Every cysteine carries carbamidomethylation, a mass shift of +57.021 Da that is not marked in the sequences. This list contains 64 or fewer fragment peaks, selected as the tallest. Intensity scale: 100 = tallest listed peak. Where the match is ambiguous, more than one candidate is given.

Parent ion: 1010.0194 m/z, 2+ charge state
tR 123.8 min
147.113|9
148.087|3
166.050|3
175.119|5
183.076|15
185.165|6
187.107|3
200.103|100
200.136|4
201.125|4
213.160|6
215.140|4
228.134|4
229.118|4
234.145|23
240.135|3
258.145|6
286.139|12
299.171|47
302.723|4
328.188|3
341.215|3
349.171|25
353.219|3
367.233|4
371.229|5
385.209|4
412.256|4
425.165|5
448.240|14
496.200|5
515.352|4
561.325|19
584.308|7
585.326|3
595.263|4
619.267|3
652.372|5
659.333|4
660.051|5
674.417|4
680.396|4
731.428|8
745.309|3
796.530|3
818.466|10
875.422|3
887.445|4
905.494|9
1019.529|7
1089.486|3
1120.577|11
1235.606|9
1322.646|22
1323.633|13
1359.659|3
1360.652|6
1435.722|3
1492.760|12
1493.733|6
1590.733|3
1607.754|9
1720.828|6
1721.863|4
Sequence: AQVLN(deam)GLSDTNSSGLLVDSK, 0.90
Mods: deamidation on N5; Chemical formula: C84H143N23O34; Theoretical neutral mass: 2018.0168 Da; Precursor mass error: +3.7 ppm; Explained intensity: 78%; Bond coverage: 18 of 19; Source protein: Guanyl-specific ribonuclease pgl-1 (pgl-1, Q9TZQ3); Species: Caenorhabditis elegans; Precursor neutral mass: 2018.024 Da; Stretches of unproven order: A1-Q2
Fragment assignments: y1 147.113, b2-NH3 183.076, internal-VL-CO 185.165, b2 200.103, internal-LS 201.125, internal-VL 213.160, internal-QV 228.134, internal-LN(deam) 229.118, y2 234.145, internal-GLS-H2O 240.135, internal-GLS 258.145, internal-LN(deam)G 286.139, b3 299.171, internal-VLN(deam) 328.188, internal-QVL 341.215, y3 349.171, internal-SGLL 371.229, internal-VLN(deam)G 385.209, b4 412.256, y4 448.240, y5 561.325, b6 584.308, y6 674.417, y7 731.428, y8 818.466, y9 905.494, y10 1019.529, y11 1120.577, y12 1235.606, y13 1322.646, y14 1435.722, y15 1492.760, y16-NH3 1590.733, y16 1607.754, y17 1720.828

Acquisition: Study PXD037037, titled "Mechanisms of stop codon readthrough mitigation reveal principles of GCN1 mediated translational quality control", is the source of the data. Species listed for the study: Caenorhabditis elegans and Homo sapiens. Digestion protease: trypsin. Fragmentation was carried out by HCD, with Q Exactive HF as the instrument.